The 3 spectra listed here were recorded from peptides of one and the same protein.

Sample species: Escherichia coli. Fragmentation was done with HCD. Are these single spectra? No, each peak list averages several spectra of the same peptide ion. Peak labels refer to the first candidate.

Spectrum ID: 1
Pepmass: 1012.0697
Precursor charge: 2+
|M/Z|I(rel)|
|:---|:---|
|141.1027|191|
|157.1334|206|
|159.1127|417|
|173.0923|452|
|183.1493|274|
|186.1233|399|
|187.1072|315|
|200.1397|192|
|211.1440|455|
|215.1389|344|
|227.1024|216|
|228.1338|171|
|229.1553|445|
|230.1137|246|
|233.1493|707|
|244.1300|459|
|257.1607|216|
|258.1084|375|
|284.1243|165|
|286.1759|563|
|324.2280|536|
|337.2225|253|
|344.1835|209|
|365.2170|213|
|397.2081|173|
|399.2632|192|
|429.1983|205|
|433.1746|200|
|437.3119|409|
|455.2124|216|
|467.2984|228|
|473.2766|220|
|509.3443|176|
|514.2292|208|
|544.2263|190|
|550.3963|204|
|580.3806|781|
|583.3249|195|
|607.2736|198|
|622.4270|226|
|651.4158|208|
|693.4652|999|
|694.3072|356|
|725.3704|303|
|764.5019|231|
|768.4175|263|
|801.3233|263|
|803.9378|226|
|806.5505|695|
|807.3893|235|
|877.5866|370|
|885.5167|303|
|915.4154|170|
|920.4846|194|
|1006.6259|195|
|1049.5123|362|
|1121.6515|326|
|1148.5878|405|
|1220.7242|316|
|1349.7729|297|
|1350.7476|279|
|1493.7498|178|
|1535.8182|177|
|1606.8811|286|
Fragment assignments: 233.1493 = y2 | 257.1607 = b3 | 467.2984 = b5 | 580.3806 = b6 | 693.4652 = b7 | 806.5505 = b8 | 877.5866 = b9 | 1006.6259 = b10 | 1121.6515 = b11 | 1220.7242 = b12 | 1349.7729 = b13 | 1535.8182 = b15 | 768.4175 = b15++ | 1606.8811 = b16 | 803.9378 = b16++ | 215.1389 = y2-H2O | 286.1759 = y3-H2O | 399.2632 = y4-H2O | 258.1084 = int. GEA | 324.2280 = int. PLL | 429.1983 = int. IAED | 437.3119 = int. PLLI | 550.3963 = int. PLLII
Best match: AGKPLLIIAEDVEGEALATL (99%)

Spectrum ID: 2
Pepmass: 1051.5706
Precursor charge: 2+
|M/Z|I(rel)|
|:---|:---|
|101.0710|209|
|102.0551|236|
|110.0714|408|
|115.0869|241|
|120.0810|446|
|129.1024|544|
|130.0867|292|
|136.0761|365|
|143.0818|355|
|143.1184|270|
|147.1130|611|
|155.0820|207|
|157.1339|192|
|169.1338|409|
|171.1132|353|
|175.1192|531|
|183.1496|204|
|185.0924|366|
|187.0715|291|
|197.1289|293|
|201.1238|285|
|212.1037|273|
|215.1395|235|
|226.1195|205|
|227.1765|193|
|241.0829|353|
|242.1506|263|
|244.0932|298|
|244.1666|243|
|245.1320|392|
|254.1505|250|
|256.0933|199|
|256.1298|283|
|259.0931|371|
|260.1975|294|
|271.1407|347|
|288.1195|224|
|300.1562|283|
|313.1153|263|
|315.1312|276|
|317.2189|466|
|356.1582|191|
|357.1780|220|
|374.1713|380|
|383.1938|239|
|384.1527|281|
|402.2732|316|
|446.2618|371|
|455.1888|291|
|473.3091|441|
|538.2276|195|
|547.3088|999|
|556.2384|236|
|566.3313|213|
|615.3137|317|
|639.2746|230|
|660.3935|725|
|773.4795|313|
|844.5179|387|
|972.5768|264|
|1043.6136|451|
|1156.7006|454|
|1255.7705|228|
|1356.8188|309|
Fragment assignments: 147.1130 = y1 | 260.1975 = y2 | 317.2189 = y3 | 446.2618 = y4 | 547.3088 = y5 | 660.3935 = y6 | 773.4795 = y7 | 844.5179 = y8 | 972.5768 = y9 | 1043.6136 = y10 | 1156.7006 = y11 | 1255.7705 = y12 | 1356.8188 = y13 | 143.0818 = b2 | 315.1312 = b4 | 129.1024 = y1-H2O | 130.0867 = y1-NH3 | 455.1888 = b6-H2O | 556.2384 = b7-H2O | 115.0869 = a2 | 244.0932 = int. AGD | 271.1407 = int. AQA | 288.1195 = int. TEG | 300.1562 = int. EGL | 101.0710 = imm(Q) | 102.0551 = imm(E)
Best match: AAGDGTTTATVLAQAIITEGLK (99%)

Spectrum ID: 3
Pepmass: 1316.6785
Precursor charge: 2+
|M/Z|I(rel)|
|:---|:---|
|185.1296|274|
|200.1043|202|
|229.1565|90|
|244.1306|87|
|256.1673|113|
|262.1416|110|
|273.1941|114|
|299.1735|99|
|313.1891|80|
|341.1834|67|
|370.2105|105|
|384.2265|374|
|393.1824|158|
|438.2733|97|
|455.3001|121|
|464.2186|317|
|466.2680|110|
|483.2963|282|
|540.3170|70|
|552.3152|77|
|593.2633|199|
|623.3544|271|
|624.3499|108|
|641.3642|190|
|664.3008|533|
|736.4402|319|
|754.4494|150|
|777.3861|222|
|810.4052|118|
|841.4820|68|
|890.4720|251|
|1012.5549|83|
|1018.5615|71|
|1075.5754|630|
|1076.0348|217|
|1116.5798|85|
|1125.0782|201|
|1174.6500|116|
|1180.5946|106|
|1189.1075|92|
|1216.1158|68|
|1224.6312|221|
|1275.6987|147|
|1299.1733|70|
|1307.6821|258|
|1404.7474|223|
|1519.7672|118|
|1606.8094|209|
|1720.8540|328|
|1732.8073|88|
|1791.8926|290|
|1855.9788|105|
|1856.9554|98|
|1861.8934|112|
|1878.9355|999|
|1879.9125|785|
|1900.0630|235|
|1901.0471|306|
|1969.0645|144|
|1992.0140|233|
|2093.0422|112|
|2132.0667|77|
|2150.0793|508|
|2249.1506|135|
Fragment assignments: 262.1416 = y2 | 393.1824 = y3 | 464.2186 = y4 | 593.2633 = y5 | 664.3008 = y6 | 777.3861 = y7 | 890.4720 = y8 | 1018.5615 = y9 | 1174.6500 = y11 | 1275.6987 = y12 | 1404.7474 = y13 | 1519.7672 = y14 | 1606.8094 = y15 | 1720.8540 = y16 | 1791.8926 = y17 | 1878.9355 = y18 | 1992.0140 = y19 | 2093.0422 = y20 | 2150.0793 = y21 | 2249.1506 = y22 | 1125.0782 = y22++ | 1189.1075 = y23++ | 1224.6312 = y24++ | 185.1296 = b2 | 256.1673 = b3 | 384.2265 = b4 | 483.2963 = b5 | 540.3170 = b6 | 641.3642 = b7 | 754.4494 = b8 | 841.4820 = b9 | 1855.9788 = b19 | 1969.0645 = b20 | 244.1306 = y2-H2O | 1861.8934 = y18-NH3 | 2132.0667 = y21-H2O | 1180.5946 = y23-NH3++ | 1216.1158 = y24-NH3++ | 466.2680 = b5-NH3 | 623.3544 = b7-H2O | 736.4402 = b8-H2O | 455.3001 = a5 | 1307.6821 = precursor-H2O++ | 200.1043 = int. AQ | 299.1735 = int. AQV | 313.1891 = int. IAQ | 624.3499 = b7-H2O isotope | 1856.9554 = b19 isotope | 1879.9125 = y18 isotope
Best match: AIAQVGTISANSDETVGKLIAEAMDK (99%)

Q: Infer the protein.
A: Chaperonin GroEL (groEL, P0A6F5).

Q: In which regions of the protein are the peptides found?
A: AAGDGTTTATVLAQAIITEGLK (84-105), AIAQVGTISANSDETVGKLIAEAMDK (143-168), AGKPLLIIAEDVEGEALATL (243-262).

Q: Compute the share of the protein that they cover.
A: They cover 68 of 548 residues (12%).